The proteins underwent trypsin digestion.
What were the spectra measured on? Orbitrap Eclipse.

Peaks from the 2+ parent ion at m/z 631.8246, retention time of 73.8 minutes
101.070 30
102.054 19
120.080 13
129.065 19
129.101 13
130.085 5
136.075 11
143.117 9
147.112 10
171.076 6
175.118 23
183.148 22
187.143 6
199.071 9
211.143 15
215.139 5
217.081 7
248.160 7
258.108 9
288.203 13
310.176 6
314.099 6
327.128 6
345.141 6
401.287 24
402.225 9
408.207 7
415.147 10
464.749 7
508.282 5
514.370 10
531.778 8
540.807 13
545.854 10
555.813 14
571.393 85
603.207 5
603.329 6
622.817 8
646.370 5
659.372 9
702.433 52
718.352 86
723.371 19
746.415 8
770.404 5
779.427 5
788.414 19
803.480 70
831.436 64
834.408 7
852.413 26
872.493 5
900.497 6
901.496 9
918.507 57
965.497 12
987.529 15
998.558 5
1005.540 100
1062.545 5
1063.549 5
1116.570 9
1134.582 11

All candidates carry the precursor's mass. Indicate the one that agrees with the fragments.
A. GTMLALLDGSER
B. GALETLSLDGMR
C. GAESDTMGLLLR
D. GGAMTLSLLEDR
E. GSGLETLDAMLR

C - GAESDTMGLLLR.

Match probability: 99%
Fragment matches:
- a2, 101.070
- imm E, 102.054
- b2, 129.065
- y1, 175.118
- int. ES-H2O, 199.071
- int. ES, 217.081
- b3, 258.108
- y2, 288.203
- b4-H2O, 327.128
- b4, 345.141
- y3, 401.287
- y4, 514.370
- y5, 571.393
- prec-H2O++, 622.817
- y6, 702.433
- y7, 803.480
- y8-H2O, 900.497
- y8, 918.507
- y9-H2O, 987.529
- y9, 1005.540
- y10-H2O, 1116.570
- y10, 1134.582